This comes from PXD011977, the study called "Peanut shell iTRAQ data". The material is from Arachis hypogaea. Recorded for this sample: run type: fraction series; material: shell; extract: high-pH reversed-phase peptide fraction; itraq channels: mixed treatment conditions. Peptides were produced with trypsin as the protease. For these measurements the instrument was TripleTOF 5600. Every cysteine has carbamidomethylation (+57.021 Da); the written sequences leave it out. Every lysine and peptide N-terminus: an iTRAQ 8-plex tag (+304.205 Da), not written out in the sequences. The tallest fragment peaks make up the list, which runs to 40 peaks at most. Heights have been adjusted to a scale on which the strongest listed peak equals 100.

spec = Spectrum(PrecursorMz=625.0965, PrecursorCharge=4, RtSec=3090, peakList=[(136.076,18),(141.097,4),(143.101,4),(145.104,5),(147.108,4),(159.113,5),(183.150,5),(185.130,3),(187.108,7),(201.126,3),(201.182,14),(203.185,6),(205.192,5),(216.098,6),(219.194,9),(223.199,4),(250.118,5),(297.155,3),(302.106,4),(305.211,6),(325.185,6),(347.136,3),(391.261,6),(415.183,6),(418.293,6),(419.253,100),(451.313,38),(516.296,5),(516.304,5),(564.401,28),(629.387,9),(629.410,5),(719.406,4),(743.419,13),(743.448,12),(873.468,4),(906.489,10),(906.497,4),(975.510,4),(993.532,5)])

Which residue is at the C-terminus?
K, that is, lysine.

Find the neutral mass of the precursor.
2496.357 Da, found by subtracting 1.00728 from the m/z and multiplying the difference by 4.

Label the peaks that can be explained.
- 451.31: y1
- 564.40: y2
- 419.25: b1
- 516.30: b2
- 629.39: b3
- 743.45: b4
- 906.50: b5
- 993.53: b6
- 975.51: b6-H2O
- 391.26: a1
- 159.11: int VS-CO
- 187.11: int VS
- 216.10: int SQ
- 325.19: int PLN
- 415.18: int LADD
- 136.08: Y immonium
- 305.21: whole tag

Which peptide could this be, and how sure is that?
NPLNYSQVSVLADDILK, very strong, 99%